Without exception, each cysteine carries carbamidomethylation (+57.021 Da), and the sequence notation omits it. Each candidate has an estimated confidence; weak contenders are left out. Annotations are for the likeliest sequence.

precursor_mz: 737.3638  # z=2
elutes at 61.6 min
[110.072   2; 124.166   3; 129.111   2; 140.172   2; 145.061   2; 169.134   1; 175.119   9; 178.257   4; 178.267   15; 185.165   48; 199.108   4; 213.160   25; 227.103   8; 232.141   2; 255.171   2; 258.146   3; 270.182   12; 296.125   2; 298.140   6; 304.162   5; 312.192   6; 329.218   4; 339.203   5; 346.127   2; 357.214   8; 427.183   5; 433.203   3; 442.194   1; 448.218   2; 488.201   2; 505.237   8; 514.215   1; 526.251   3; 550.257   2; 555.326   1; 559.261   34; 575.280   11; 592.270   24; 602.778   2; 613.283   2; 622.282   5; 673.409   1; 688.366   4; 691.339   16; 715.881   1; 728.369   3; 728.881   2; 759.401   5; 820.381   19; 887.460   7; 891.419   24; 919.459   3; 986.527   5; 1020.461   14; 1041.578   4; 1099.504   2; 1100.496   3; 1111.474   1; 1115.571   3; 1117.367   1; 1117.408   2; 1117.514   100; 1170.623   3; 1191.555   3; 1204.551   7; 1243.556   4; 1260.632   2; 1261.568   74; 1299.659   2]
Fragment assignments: {"175.12": "y(1)", "304.16": "y(2)", "448.22": "y(4)", "505.24": "y(5)", "592.27": "y(6)", "691.34": "y(7)", "820.38": "y(8)", "891.42": "y(9)", "1020.46": "y(10)", "1117.51": "y(11)", "559.26": "y(11)++", "1204.55": "y(12)", "602.78": "y(12)++", "1261.57": "y(13)", "213.16": "b(2)", "270.18": "b(3)", "357.21": "b(4)", "1099.50": "y(11)-H2O", "1100.50": "y(11)-NH3", "550.26": "y(11)-H2O++", "1243.56": "y(13)-H2O", "622.28": "y(13)-H2O++", "339.20": "b(4)-H2O", "185.17": "a(2)", "329.22": "a(4)", "145.06": "int GS", "199.11": "int PE-CO", "227.10": "int PE", "258.15": "int IGS", "298.14": "int PEA", "427.18": "int PEAE", "526.25": "int PEAEV", "613.28": "int PEAEVS"}
Peptide call: VIGSPEAEVSGGSER (confidence 99%)
Modifications: none; Monoisotopic mass: 1472.7107 Da; Matched intensity: 81%; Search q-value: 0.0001; Protein match: Signal peptide protein (RHE_CH03463, Q2K4L7); Location: 87-101; Measured neutral mass: 1472.713 Da; Order not shown by the fragments: V1-I2, G12-S13

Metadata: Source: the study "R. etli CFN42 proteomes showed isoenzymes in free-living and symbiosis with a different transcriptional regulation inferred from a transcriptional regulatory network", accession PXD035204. The sample is from Rhizobium etli CFN 42. Recorded for this sample: strain: CFN42; material: free-living cells; setting: free-living culture; time: 6 h growth; medium: minimal medium with ammonium chloride and succinate. Digestion enzyme: trypsin. MS2 spectra: HCD, acquired on LTQ.